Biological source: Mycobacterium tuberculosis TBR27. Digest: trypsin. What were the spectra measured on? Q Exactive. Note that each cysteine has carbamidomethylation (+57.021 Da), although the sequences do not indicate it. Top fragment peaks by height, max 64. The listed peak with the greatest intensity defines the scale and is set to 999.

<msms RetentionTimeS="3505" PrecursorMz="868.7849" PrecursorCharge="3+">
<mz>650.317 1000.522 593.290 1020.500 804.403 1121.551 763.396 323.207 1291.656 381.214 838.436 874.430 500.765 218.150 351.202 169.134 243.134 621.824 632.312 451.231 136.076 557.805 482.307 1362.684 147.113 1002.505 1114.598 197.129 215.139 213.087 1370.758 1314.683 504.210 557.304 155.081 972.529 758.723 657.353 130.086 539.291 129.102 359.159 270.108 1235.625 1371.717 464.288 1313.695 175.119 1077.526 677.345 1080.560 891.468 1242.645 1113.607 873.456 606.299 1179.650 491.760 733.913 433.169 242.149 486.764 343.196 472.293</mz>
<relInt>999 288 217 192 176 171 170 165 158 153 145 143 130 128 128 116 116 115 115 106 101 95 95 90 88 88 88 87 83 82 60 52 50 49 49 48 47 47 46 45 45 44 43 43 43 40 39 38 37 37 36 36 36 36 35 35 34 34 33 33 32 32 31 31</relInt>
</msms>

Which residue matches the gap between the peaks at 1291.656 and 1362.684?
The distance between the peaks is 71.028, which fits the residue mass of alanine (A), 71.037.

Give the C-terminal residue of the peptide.
K (lysine).

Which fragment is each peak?
129.102  y1-H2O
130.086  y1-NH3
136.076  imm. Y
147.113  y1
155.081  internal-PG
169.134  internal-PV-CO
197.129  internal-PV
213.087  internal-PD
215.139  internal-LT
218.150  y2
242.149  internal-QL
243.134  internal-LE
270.108  internal-GPD
343.196  internal-AGLT
351.202  internal-PGPV
359.159  internal-TEQ
381.214  y3
433.169  internal-GPDY
451.231  b9++
464.288  internal-PGPVL
491.760  b10-H2O++
500.765  b10++
557.304  b11++
593.290  y5
621.824  b12++
632.312  b6-H2O
650.317  b6
657.353  b13++
677.345  b14-NH3++
763.396  y7
804.403  b8
873.456  y8-H2O
874.430  y8-NH3
891.468  y8
972.529  a10
1000.522  b10
1002.505  y9-H2O
1020.500  y9
1113.607  b11
1114.598  y22++
1121.551  y10
1242.645  b12
1291.656  y12
1313.695  b13
1314.683  b13 isotope
1362.684  y13

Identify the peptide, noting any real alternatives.
YRGATTPGPVLEAGLTEQLGPDYAK
Match confidence: very high
Next best: none found

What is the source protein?
Esterase (lipO, A0A655I1V3), residues 94 to 118.

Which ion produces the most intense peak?
The annotation at m/z 650.317 is b6, which stands for the first 6 residues (YRGATT), charge 1+.

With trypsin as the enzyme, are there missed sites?
It contains 1, located after R2.